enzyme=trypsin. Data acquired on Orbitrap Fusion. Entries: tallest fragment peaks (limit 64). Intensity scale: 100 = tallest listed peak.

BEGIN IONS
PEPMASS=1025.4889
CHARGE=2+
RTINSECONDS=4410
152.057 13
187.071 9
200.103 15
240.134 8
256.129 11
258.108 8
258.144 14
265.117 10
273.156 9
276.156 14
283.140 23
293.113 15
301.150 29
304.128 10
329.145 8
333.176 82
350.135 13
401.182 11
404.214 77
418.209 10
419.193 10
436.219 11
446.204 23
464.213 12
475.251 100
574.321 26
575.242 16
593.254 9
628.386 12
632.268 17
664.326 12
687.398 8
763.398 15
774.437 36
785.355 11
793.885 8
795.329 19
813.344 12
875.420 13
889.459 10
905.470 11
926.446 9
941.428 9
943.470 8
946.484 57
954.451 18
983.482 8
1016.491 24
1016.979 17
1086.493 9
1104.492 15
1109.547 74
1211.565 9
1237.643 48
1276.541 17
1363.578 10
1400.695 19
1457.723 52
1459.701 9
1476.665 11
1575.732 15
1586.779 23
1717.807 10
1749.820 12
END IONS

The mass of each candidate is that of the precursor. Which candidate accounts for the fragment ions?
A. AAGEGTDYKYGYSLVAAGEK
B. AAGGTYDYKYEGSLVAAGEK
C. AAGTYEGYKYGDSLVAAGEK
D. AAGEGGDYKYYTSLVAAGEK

C, namely AAGTYEGYKYGDSLVAAGEK. Ion matches (b and y): 15 for A, 14 for B, 30 for C and 15 for D.

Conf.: 99%
Matched peaks: 276.156 y2 +EK; 333.176 y3 +G; 404.214 y4 +A; 475.251 y5 +A; 574.321 y6 +V; 687.398 y7 +L; 774.437 y8 +S; 889.459 y9 +D; 946.484 y10 +G; 1109.547 y11 +Y; 1237.643 y12 +K; 1400.695 y13 +Y; 1457.723 y14 +G; 1586.779 y15 +E; 793.885 y15^2+; 1749.820 y16 +Y; 875.420 y16^2+; 954.451 y18^2+ +GT; 200.103 b3 +AAG; 301.150 b4 +T; 464.213 b5 +Y; 593.254 b6 +E; 813.344 b8 +GY; 941.428 b9 +K; 1104.492 b10 +Y; 1276.541 b12 +GD; 1363.578 b13 +S; 1476.665 b14 +L; 1575.732 b15 +V; 1717.807 b17 +AA; 258.144 y2-H2O; 283.140 b4-H2O; 446.204 b5-H2O; 575.242 b6-H2O; 632.268 b7-H2O; 795.329 b8-H2O; 1086.493 b10-H2O; 273.156 a4; 436.219 a5; 1016.491 prec-H2O^2+; 1016.979 prec-NH3^2+; 187.071 int(EG); 258.108 int(AGE); 265.117 int(TY); 293.113 int(YE); 329.145 int(AAGE); 350.135 int(YEG)